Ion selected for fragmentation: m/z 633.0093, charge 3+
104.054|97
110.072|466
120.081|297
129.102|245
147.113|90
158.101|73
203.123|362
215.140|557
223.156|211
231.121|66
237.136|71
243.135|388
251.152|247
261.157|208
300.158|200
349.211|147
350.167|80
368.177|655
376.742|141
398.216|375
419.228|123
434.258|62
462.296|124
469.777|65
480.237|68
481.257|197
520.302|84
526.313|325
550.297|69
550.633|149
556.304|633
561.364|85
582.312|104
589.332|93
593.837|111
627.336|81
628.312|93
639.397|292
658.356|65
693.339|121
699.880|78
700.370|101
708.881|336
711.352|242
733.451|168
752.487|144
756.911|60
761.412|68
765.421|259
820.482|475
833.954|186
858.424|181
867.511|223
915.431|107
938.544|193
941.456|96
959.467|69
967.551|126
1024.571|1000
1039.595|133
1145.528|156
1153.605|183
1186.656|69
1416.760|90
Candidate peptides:
* MVHITEFTADLIKHNK - 99%
Modified residues: none; Chemical formula: C85H137N23O24S; Explained intensity: 70%; Protein match: Reductase, iron-sulfur binding subunit, putative (DVU_1289, Q72CJ4); Location: 368-383; Measured neutral mass: 1896.006 Da; Order taken from the database: M1-V2
Fragment ions: 368.177 = b3; 556.304 = y14^3; 215.140 = int IT; 110.072 = Imm-H; 398.216 = y3; 203.123 = a2; 708.881 = y12^2; 526.313 = y4; 120.081 = Imm-F; 639.397 = y5; 765.421 = y13^2; 251.152 = int HI; 129.102 = y1-H2O; 711.352 = b6; 867.511 = y7; 223.156 = int HI-CO; 261.157 = y2; 481.257 = b4; 938.544 = y8; 833.954 = y14^2; 858.424 = b7; 1145.528 = b10; 752.487 = y6; 376.742 = y6^2; 1039.595 = y9; 693.339 = b6-H2O; 593.837 = y10^2; 582.312 = b5; 700.370 = y12-NH3^2; 104.054 = Imm-M; 941.456 = b8-H2O; 147.113 = y1; 1416.760 = y12; 520.302 = y9^2; 627.336 = parent-NH3^3; 350.167 = b3-H2O; 699.880 = y12-H2O^2; 237.136 = int VH; 959.467 = b8; 1186.656 = y10; 480.237 = b8^2; 658.356 = y11^2; 469.777 = y8^2; 434.258 = y7^2; 756.911 = y13-NH3^2
Looks chimeric with: LEGFSTAVITTK, charge 2, m/z 633.86; its peaks: 243.135 = b2; 300.158 = b3; 349.211 = y3; 462.296 = y4; 561.364 = y5; 733.451 = y7; 820.482 = y8; 967.551 = y9; 1024.571 = y10

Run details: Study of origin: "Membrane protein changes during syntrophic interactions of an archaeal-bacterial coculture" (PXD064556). Species listed for the study: Nitratidesulfovibrio vulgaris str. Hildenborough and Methanococcus maripaludis S2. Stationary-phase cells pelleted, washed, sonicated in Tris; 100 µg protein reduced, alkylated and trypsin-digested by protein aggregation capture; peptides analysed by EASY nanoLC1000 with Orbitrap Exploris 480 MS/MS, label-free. The sample: material: whole cells; medium: CCMA medium, anaerobic, 37 °C; time: stationary phase. Proteins were cut into peptides with trypsin. MS/MS on Orbitrap Exploris 480, fragmentation by HCD.